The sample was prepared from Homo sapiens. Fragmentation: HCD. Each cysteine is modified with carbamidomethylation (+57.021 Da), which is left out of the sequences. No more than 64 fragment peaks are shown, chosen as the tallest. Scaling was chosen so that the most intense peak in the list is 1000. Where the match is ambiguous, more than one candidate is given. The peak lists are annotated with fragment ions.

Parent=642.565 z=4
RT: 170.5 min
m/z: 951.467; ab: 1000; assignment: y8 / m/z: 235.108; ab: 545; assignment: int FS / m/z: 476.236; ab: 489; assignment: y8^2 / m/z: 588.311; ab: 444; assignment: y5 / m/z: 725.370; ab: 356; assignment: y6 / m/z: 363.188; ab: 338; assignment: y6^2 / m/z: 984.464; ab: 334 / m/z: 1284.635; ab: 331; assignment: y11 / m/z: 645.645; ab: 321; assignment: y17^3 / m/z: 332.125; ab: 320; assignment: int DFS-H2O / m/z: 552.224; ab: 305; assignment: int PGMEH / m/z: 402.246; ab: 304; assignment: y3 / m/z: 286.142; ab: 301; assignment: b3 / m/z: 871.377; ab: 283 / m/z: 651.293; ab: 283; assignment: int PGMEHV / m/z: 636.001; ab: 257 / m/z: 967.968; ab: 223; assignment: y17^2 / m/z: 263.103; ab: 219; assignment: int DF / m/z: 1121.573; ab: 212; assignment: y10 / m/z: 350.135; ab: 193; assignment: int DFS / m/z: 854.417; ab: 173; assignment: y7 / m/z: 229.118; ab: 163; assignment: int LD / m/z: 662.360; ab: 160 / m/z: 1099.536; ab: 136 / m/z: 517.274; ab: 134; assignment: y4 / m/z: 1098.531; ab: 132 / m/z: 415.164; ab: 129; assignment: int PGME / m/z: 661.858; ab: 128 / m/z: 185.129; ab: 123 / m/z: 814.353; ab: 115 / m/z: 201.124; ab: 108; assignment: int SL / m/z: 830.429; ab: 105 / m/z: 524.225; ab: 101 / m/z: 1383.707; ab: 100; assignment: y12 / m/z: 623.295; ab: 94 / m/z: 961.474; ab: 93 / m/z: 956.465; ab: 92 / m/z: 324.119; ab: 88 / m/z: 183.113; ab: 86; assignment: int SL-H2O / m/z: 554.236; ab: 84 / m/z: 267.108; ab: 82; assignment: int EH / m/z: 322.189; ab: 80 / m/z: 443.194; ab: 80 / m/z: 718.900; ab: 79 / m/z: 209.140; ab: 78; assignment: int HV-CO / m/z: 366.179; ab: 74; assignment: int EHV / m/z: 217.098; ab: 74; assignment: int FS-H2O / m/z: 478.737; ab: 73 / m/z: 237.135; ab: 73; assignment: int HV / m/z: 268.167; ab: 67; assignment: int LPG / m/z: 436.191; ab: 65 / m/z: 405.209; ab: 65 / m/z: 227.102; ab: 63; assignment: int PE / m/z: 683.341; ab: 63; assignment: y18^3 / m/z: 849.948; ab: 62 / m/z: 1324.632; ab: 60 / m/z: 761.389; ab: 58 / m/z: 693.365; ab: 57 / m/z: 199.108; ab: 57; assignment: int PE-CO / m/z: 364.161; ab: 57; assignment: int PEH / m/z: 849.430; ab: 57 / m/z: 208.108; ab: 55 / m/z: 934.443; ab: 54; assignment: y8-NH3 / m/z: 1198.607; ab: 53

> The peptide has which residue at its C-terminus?
Residue: arginine (R).

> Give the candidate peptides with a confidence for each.
GLDFSLPGMEHVYGIPEHADNLR 99%

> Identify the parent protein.
Neutral alpha-glucosidase AB (GANAB, Q14697), residues 245 to 267.

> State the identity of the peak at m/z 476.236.
The ion observed at m/z 476.236 is y8^2. It represents the last 8 residues (PEHADNLR), charge 2+.

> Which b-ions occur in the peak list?
b3.

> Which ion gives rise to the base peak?
m/z 951.467 is assigned as y8, that is, the last 8 residues (PEHADNLR), charge 1+.